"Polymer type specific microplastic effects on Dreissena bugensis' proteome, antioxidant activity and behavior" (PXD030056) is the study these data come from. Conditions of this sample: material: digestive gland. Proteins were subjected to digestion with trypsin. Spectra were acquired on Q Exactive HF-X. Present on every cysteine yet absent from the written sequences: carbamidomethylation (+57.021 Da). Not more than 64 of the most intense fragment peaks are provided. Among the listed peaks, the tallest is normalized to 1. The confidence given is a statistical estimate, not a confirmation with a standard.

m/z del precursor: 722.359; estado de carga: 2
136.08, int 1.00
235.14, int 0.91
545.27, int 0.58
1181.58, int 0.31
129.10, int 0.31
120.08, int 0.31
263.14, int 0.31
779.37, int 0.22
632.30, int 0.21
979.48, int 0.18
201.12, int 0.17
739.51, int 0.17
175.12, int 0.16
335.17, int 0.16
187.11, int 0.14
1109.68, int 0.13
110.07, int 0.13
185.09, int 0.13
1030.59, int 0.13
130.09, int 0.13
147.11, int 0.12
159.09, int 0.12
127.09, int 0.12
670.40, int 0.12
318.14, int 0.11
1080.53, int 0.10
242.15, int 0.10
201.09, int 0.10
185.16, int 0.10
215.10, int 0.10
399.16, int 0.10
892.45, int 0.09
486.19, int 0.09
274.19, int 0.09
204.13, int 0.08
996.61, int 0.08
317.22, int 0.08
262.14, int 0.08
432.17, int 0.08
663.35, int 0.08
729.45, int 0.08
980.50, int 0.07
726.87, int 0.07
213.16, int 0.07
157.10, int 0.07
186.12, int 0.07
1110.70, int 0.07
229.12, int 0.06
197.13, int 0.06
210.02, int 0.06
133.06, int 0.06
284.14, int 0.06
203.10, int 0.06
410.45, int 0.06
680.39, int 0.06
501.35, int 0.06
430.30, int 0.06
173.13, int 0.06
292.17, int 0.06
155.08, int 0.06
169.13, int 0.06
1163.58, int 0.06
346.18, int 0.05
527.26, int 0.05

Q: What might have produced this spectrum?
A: YVTTSLFSPWDK
Confidence in the match: almost certain
Other candidates: none close

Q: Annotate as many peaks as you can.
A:
120.08 → imm. F
129.10 → y1-H2O
130.09 → y1-NH3
136.08 → imm. Y
147.11 → y1
157.10 → internal SP-CO
159.09 → imm. W
173.13 → internal VT-CO
185.09 → internal SP
201.12 → internal VT
203.10 → internal TT
235.14 → a2
262.14 → y2
263.14 → b2
284.14 → internal PW
346.18 → b3-H2O
399.16 → internal PWD
486.19 → internal SPWD
527.26 → y4-H2O
545.27 → y4
632.30 → y5
779.37 → y6
892.45 → y7
979.48 → y8
1080.53 → y9
1163.58 → y10-H2O
1181.58 → y10

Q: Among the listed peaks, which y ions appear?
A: y1, y2, y4, y5, y6, y7, y8, y9 and y10.

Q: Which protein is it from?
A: Methanethiol oxidase (DPMN_140321, A0A9D4GA85, Dreissena polymorpha), residues 399 to 410; it is shared, with other genes numbering 1.

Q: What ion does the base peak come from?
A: m/z 136.08 is due to imm. Y, that is, the immonium ion of tyrosine.